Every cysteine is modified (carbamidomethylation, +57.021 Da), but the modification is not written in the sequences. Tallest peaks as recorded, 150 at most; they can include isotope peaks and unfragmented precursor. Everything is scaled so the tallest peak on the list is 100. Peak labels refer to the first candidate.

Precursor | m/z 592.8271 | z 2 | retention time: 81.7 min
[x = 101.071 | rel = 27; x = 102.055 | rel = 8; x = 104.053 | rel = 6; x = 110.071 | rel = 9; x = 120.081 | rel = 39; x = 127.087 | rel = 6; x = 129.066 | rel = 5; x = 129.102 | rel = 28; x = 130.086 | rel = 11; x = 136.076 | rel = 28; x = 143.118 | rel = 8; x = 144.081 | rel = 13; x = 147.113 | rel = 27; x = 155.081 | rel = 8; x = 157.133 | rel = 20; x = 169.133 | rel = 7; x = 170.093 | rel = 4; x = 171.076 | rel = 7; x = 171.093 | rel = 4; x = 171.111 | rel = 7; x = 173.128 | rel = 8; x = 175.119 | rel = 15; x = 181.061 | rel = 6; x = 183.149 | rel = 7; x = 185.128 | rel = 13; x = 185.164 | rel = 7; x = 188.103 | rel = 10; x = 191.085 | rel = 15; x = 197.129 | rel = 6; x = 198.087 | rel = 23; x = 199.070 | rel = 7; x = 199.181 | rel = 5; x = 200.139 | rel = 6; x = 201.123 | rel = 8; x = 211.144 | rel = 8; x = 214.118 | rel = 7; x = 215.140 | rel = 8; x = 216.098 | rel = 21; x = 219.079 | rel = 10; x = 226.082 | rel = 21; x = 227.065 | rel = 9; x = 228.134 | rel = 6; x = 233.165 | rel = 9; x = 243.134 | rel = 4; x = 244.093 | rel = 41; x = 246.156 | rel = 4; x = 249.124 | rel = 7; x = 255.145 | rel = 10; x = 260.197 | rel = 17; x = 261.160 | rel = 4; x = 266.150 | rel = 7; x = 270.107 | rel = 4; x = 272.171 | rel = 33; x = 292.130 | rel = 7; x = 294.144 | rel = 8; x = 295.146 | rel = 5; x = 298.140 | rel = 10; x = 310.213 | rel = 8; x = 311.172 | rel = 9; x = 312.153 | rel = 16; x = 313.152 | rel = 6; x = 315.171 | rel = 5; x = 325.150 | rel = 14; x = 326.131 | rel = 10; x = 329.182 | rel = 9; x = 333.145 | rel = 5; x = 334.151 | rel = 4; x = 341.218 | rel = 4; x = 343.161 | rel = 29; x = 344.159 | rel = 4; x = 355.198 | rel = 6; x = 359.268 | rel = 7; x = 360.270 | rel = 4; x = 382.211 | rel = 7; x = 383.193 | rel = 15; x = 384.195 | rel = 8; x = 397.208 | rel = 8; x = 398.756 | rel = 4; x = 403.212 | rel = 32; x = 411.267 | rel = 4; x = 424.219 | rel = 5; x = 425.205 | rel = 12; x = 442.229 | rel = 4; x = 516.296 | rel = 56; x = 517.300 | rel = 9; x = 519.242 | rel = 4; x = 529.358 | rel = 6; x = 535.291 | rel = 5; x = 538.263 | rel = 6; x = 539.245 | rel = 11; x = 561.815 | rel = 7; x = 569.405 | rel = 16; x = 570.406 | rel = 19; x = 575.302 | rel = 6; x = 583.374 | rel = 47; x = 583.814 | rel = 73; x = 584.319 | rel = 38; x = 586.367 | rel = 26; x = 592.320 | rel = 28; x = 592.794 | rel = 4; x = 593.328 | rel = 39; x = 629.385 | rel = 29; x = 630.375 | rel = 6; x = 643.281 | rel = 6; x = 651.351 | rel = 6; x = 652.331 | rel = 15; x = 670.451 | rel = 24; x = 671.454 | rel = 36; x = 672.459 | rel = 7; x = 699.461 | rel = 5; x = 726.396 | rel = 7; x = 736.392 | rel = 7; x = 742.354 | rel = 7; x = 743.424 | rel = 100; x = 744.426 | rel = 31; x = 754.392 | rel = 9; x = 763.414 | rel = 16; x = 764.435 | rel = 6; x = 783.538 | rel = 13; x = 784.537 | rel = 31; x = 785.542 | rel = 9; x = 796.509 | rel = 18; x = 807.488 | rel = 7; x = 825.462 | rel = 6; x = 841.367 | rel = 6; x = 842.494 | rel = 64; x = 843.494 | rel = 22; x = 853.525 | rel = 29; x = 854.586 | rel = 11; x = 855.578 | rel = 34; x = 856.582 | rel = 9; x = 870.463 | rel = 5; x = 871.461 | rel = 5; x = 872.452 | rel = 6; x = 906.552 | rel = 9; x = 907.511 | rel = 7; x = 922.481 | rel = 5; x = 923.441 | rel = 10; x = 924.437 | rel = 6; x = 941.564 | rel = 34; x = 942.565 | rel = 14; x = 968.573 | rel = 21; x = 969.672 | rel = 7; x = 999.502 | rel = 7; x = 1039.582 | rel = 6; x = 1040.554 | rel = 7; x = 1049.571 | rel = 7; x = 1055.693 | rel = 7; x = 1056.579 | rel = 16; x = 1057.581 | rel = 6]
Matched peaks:
175.119: y1+ +R
272.171: y2+ +P
403.212: y3+ +M
516.296: y4+ +L
629.385: y5+ +I
743.424: y6+ +N
842.494: y7+ +V
941.564: y8+ +V
1056.579: y9+ +D
244.093: b2+ +QD
343.161: b3+ +V
442.229: b4+ +V
255.145: y2-NH3+
726.396: y6-NH3+
825.462: y7-NH3+
226.082: b2-H2O+
227.065: b2-NH3+
325.150: b3-H2O+
326.131: b3-NH3+
424.219: b4-H2O+
425.205: b4-NH3+
538.263: b5-H2O+
539.245: b5-NH3+
651.351: b6-H2O+
652.331: b6-NH3+
764.435: b7-H2O+
101.071: a1+
216.098: a2+
200.139: int NI-CO
214.118: int VN
228.134: int NI
341.218: int NIL
104.053: imm M
517.300: y4+ iso1
744.426: y6+ iso1
843.494: y7+ iso1
942.565: y8+ iso1
1057.581: y9+ iso1
Leading candidate: QDVVNILMPR
How sure: almost certain
Modifications: none
Error: +1.1 ppm
Protein match: S-adenosylmethionine synthase (metK, A0A3E4L376)
Organism: Bacteroides intestinalis
Observed mass: 1183.640 Da
Apparently also in the isolation window: QSLAITPIVLK (2+, m/z 591.88): y1+ 147.113, y2+ 260.197, b3+ 329.182, y3+ 359.268, y5+ 569.405, y6+ 670.451, y7+ 783.538

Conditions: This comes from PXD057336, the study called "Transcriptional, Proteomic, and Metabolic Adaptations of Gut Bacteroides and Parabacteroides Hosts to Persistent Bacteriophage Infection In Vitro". The enzyme used for digestion was trypsin. Mass spectrometer: Orbitrap Exploris 480. Fragmentation method: HCD.